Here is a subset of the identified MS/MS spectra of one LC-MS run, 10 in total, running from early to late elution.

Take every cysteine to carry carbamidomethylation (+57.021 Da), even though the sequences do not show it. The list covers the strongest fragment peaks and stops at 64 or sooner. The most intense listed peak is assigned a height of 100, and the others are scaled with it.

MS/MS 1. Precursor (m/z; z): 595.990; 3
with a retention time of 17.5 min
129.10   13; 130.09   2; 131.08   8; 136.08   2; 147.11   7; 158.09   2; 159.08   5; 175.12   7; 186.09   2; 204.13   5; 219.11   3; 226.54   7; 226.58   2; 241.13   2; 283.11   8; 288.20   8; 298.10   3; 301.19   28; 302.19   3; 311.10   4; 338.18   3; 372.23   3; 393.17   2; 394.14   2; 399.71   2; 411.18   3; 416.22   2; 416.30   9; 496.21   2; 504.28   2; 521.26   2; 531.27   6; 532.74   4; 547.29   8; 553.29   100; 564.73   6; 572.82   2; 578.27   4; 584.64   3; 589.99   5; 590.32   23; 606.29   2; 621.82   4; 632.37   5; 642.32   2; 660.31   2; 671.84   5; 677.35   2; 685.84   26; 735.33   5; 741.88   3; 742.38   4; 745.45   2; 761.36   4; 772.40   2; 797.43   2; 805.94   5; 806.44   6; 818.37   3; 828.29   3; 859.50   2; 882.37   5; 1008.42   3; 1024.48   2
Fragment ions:
* 147.11 = y1 +K
* 416.30 = y3 +IR
* 632.37 = y5 +SE
* 745.45 = y6 +L
* 859.50 = y7 +N
* 572.82 = y9^2+ +RE
* 159.08 = b2 +SA
* 416.22 = b4 +TR
* 642.32 = b6 +PE
* 399.71 = b7^2+ +R
* 521.26 = b9^2+ +EN
* 685.84 = b12^2+ +LSE
* 742.38 = b13^2+ +I
* 129.10 = y1-18
* 130.09 = y1-17
* 805.94 = y13-17^2+
* 1024.48 = b9-17
* 131.08 = a2
* 589.99 = prec-18^3+
* 590.32 = prec-17^3+
* 806.44 = y13-17^2+ 13C
Candidates, best first: {"SATRPERENLSEIRK": "secure, 99%"}
Elemental formula: C73H128N26O26
Monoisotopic mass: 1784.9493 Da
Stretches of unproven order: S1-A2, T3-R4, P5-E6, S11-E12

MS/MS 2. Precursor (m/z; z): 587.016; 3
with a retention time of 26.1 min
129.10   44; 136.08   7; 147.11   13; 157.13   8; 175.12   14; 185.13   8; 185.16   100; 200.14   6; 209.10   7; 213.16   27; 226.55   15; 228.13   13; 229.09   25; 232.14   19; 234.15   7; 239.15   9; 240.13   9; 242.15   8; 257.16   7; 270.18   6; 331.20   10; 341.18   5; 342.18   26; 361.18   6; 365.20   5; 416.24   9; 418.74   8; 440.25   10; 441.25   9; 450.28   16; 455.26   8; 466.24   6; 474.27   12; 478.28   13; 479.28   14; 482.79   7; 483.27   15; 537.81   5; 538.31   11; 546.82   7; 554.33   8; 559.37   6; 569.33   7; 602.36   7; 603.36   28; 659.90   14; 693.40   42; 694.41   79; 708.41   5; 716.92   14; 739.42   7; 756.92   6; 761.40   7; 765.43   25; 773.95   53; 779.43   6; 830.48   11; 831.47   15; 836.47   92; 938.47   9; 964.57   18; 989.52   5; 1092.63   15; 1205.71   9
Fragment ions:
* 175.12 = y1 +R
* 232.14 = y2 +G
* 361.18 = y3 +E
* 474.27 = y4 +I
* 602.36 = y5 +K
* 739.42 = y6 +H
* 836.47 = y7 +P
* 418.74 = y7^2+
* 964.57 = y8 +K
* 482.79 = y8^2+
* 1092.63 = y9 +Q
* 546.82 = y9^2+
* 1205.71 = y10 +L
* 603.36 = y10^2+
* 659.90 = y11^2+ +L
* 716.92 = y12^2+ +N
* 773.95 = y13^2+ +N
* 830.48 = y14^2+ +I
* 213.16 = b2 +VI
* 441.25 = b4 +NN
* 554.33 = b5 +L
* 537.81 = y9-18^2+
* 538.31 = y9-17^2+
* 708.41 = y12-17^2+
* 765.43 = y13-17^2+
* 185.16 = a2
* 200.14 = int. IN-28
* 228.13 = int. IN
* 229.09 = int. NN
* 242.15 = int. LQ
* 257.16 = int. QK
* 342.18 = int. INN
* 455.26 = int. INNL
Candidates, best first: {"VINNLLQKPHKIEGR": "secure, 99%"}
Elemental formula: C78H135N25O21
Monoisotopic mass: 1758.0264 Da
Stretches of unproven order: none
Probable co-eluting peptide: IGVAHPLPPNR [z=2] - b3 270.18, b5 478.28, y4 483.27, y6 693.40

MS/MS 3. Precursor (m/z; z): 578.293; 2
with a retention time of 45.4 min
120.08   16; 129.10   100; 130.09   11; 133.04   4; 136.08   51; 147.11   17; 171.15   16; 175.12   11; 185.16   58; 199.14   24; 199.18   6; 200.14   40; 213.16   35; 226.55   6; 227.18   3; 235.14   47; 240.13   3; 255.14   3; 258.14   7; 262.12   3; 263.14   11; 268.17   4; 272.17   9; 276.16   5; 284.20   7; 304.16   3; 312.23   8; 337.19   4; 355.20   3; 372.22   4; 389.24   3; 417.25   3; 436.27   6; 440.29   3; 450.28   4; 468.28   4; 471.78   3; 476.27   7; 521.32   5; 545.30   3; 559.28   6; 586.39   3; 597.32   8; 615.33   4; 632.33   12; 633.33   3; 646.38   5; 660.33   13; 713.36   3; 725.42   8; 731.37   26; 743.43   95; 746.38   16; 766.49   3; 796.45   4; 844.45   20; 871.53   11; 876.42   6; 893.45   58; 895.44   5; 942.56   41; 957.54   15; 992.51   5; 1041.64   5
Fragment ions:
* 175.12 = y1 +R
* 304.16 = y2 +E
* 417.25 = y3 +I
* 545.30 = y4 +Q
* 632.33 = y5 +S
* 746.38 = y6 +N
* 893.45 = y7 +F
* 992.51 = y8 +V
* 263.14 = b2 +YV
* 876.42 = y7-17
* 235.14 = a2
* 120.08 = F immonium
* 136.08 = Y immonium
Candidates, best first: {"YVFNSQIER": "secure, 99%"}
Elemental formula: C52H78N14O16
Monoisotopic mass: 1154.5720 Da
Stretches of unproven order: none
Probable co-eluting peptide: VVILATGTEPR [z=2] - b2 199.14, y2 272.17, b3 312.23, y5 559.28, y6 660.33, y7 731.37, y8 844.45, y9 957.54

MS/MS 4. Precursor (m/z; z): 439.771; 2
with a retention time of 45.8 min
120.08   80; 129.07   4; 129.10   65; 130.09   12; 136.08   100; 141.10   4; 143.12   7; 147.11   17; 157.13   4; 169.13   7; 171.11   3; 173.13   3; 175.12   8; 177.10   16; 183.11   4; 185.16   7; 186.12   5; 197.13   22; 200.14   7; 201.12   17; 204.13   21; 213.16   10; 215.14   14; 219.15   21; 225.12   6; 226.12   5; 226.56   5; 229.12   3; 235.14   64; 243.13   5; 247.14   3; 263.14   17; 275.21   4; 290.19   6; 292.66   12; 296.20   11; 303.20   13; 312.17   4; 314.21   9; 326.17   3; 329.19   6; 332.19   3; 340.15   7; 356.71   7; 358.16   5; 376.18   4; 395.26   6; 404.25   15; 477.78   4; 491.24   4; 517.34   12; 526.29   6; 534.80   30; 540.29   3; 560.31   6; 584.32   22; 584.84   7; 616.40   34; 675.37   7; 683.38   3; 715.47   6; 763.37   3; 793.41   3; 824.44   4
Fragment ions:
* 147.11 = y1 +K
* 204.13 = y2 +G
* 303.20 = y3 +V
* 404.25 = y4 +T
* 517.34 = y5 +L
* 616.40 = y6 +V
* 715.47 = y7 +V
* 263.14 = b2 +YV
* 129.10 = y1-18
* 130.09 = y1-17
* 186.12 = y2-18
* 235.14 = a2
* 296.20 = int. VLT-18
* 314.21 = int. VLT
* 136.08 = Y immonium
Candidates, best first: {"YVVLTVGK": "secure, 99%"}
Elemental formula: C42H71N9O11
Monoisotopic mass: 877.5273 Da
Stretches of unproven order: none

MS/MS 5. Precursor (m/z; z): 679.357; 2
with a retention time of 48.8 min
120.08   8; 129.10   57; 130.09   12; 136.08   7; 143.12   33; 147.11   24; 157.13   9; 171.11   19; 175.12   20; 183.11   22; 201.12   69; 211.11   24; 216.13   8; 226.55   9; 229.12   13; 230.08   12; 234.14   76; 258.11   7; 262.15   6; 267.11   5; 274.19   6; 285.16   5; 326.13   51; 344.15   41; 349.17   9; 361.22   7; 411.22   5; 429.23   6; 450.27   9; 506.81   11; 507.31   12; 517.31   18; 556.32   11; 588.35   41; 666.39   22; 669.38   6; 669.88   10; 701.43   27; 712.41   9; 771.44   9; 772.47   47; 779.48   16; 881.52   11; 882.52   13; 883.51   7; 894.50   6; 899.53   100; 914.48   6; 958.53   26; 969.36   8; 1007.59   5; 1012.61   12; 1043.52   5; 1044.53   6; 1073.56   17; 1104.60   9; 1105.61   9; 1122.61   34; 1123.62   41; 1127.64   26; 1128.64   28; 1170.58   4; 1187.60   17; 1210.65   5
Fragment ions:
* 175.12 = y1 +R
* 262.15 = y2 +S
* 361.22 = y3 +V
* 517.31 = y5 +GV
* 588.35 = y6 +A
* 701.43 = y7 +I
* 772.47 = y8 +A
* 958.53 = y10 +GE
* 1073.56 = y11 +D
* 1187.60 = y12 +N
* 171.11 = b2 +AV
* 285.16 = b3 +N
* 1170.58 = y12-17
* 143.12 = a2
* 258.11 = int. GEA
Candidates, best first: {"AVNDGEAIAGVVSR": "secure, 99%"}
Elemental formula: C56H96N18O21
Monoisotopic mass: 1356.6997 Da
Stretches of unproven order: A1-V2, G5-E6, G10-V11

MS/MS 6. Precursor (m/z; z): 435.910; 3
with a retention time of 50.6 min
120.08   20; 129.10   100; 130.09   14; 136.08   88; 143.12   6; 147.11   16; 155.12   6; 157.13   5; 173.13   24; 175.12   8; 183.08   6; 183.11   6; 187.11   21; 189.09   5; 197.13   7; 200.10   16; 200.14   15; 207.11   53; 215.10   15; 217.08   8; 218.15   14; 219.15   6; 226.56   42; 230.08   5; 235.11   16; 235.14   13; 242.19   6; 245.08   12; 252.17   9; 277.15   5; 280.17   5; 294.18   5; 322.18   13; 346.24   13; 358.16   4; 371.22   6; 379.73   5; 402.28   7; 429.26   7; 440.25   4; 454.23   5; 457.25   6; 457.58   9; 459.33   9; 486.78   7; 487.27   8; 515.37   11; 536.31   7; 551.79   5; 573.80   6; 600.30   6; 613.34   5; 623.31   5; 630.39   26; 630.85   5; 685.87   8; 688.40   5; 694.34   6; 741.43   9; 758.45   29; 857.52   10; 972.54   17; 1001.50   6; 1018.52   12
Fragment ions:
* 147.11 = y1 +K
* 402.28 = y3 +VR
* 515.37 = y4 +I
* 630.39 = y5 +D
* 758.45 = y6 +Q
* 379.73 = y6^2+
* 857.52 = y7 +V
* 429.26 = y7^2+
* 972.54 = y8 +D
* 486.78 = y8^2+
* 536.31 = y9^2+ +V
* 235.11 = b2 +AY
* 129.10 = y1-18
* 130.09 = y1-17
* 741.43 = y6-17
* 371.22 = y6-17^2+
* 207.11 = a2
* 136.08 = Y immonium
Candidates, best first: {"AYVDVQDIVRK": "secure, 99%"}
Elemental formula: C58H96N16O18
Monoisotopic mass: 1304.7089 Da
Stretches of unproven order: A1-Y2, V9-R10

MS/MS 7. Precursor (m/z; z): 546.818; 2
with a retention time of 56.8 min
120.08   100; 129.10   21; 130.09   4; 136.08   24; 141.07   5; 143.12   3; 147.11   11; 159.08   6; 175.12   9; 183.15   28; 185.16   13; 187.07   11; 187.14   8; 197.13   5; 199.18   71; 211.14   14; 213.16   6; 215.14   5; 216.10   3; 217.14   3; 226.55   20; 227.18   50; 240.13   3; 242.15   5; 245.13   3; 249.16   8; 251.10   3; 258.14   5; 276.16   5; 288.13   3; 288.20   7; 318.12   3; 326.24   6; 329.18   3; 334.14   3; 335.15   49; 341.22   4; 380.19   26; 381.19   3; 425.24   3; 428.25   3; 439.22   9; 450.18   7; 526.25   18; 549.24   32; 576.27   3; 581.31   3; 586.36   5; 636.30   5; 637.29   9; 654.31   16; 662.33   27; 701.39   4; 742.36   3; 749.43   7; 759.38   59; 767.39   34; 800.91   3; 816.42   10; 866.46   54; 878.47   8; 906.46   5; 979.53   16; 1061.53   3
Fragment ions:
* 147.11 = y1 +K
* 276.16 = y2 +E
* 439.22 = y3 +Y
* 526.25 = y4 +S
* 654.31 = y5 +Q
* 767.39 = y6 +L
* 866.46 = y7 +V
* 227.18 = b2 +LL
* 326.24 = b3 +V
* 129.10 = y1-18
* 130.09 = y1-17
* 258.14 = y2-18
* 636.30 = y5-18
* 637.29 = y5-17
* 199.18 = a2
* 329.18 = int. LQS
* 341.22 = int. VLQ
* 428.25 = int. VLQS
* 136.08 = Y immonium
Candidates, best first: {"LLVLQSYEK": "secure, 99%"}
Elemental formula: C51H85N11O15
Monoisotopic mass: 1091.6227 Da
Stretches of unproven order: none

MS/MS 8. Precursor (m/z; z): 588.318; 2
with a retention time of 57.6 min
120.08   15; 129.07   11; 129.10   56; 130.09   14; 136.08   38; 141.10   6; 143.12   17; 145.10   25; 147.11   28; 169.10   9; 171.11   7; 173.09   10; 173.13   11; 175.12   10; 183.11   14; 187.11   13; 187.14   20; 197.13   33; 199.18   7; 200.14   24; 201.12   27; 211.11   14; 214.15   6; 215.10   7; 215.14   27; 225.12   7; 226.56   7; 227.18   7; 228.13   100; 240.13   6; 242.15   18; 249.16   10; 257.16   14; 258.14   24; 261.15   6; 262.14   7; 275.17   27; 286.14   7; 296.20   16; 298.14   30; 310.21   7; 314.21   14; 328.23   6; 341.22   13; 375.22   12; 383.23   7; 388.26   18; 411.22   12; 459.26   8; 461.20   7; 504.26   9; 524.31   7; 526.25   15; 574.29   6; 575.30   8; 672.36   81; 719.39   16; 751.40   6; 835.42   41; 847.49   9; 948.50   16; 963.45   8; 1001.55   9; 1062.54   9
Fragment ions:
* 147.11 = y1 +K
* 262.14 = y2 +D
* 375.22 = y3 +I
* 504.26 = y4 +E
* 575.30 = y5 +A
* 672.36 = y6 +P
* 835.42 = y7 +Y
* 948.50 = y8 +I
* 1062.54 = y9 +N
* 228.13 = b2 +IN
* 341.22 = b3 +I
* 129.10 = y1-18
* 130.09 = y1-17
* 211.11 = b2-17
* 200.14 = a2
* 298.14 = int. PAE
* 411.22 = int. PAEI
* 461.20 = int. YPAE
* 526.25 = int. PAEID
* 136.08 = Y immonium
Candidates, best first: {"INIYPAEIDK": "secure, 99%"}
Elemental formula: C54H86N12O17
Monoisotopic mass: 1174.6234 Da
Stretches of unproven order: none

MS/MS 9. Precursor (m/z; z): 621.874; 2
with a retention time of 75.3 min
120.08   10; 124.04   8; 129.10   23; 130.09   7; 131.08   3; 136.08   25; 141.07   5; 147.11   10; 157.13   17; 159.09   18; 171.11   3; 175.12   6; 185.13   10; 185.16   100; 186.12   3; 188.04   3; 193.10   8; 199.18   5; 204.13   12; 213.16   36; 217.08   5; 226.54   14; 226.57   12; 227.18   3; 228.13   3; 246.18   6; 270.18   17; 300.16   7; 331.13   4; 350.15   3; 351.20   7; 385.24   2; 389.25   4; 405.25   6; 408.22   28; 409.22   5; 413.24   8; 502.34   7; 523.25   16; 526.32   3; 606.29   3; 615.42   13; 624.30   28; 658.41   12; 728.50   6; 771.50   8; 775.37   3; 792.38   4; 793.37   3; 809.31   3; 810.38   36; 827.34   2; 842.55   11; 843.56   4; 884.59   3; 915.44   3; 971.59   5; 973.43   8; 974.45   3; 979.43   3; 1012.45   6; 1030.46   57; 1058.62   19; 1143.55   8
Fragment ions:
* 175.12 = y1 +R
* 389.25 = y3 +LT
* 502.34 = y4 +I
* 615.42 = y5 +I
* 728.50 = y6 +L
* 842.55 = y7 +N
* 971.59 = y8 +E
* 1058.62 = y9 +S
* 157.13 = a2
Candidates, best first: {"ALSENLIILTR": "probable, 90%"}
Elemental formula: C55H99N15O17
Monoisotopic mass: 1241.7343 Da
Stretches of unproven order: A1-L2, L9-T10
Probable co-eluting peptide: VLGYWTDGFGK [z=2] - y1 147.11, y2 204.13, b2 213.16, b3 270.18, y3 351.20, y4 408.22, y5 523.25, y6 624.30, y7 810.38, y9 1030.46, y10 1143.55

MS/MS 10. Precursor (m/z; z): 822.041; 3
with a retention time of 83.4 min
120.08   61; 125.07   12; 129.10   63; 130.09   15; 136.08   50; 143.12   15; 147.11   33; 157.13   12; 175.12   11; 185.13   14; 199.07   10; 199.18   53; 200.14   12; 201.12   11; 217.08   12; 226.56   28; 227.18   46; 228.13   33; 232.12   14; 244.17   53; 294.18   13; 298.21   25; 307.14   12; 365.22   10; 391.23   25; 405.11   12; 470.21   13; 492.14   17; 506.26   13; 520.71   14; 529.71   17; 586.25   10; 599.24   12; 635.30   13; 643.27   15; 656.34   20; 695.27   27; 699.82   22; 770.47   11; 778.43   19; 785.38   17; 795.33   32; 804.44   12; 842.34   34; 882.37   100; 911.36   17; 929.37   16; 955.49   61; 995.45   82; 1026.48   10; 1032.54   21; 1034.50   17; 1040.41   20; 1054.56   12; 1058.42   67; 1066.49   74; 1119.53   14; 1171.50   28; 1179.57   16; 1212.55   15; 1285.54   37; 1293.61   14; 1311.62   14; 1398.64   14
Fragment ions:
* 147.11 = y1 +K
* 244.17 = y2 +P
* 391.23 = y3 +F
* 506.26 = y4 +D
* 635.30 = y5 +E
* 795.33 = y6 +C
* 882.37 = y7 +S
* 995.45 = y8 +I
* 1066.49 = y9 +A
* 1179.57 = y10 +L
* 1293.61 = y11 +N
* 695.27 = b6
* 842.34 = b7 +F
* 929.37 = b8 +S
* 1058.42 = b9 +E
* 529.71 = b9^2+
* 1171.50 = b10 +L
* 586.25 = b10^2+
* 1285.54 = b11 +N
* 643.27 = b11^2+
* 699.82 = b12^2+ +L
* 129.10 = y1-18
* 130.09 = y1-17
* 911.36 = b8-18
* 1040.41 = b9-18
* 520.71 = b9-18^2+
* 157.13 = int. LA-28
* 185.13 = int. LA
* 199.07 = int. SE-18
* 200.14 = int. LN-28
* 201.12 = int. IS
* 217.08 = int. SE
* 228.13 = int. LN
* 298.21 = int. LAI
* 405.11 = int. CED
* 492.14 = int. SCED
* 120.08 = F immonium
Candidates, best first: {"NEEHNAFSELNLAISCEDFPK": "secure, 99%"}
Elemental formula: C106H158N28O38S
Monoisotopic mass: 2463.1013 Da
Stretches of unproven order: N1-A6
Probable co-eluting peptide: FKNPAIVYMNNDVGLEGYAAFK [z=3] - y2 294.18, y3 365.22, y6 656.34, y7 785.38, y9 955.49, y10 1054.56

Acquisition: The sample under study is from Fervidobacterium pennivorans DSM 9078. Experimental condition: strain: DSM 9078; genome: CP003260. Enzyme used for proteolysis: trypsin. The instrument used was Orbitrap Exploris 480.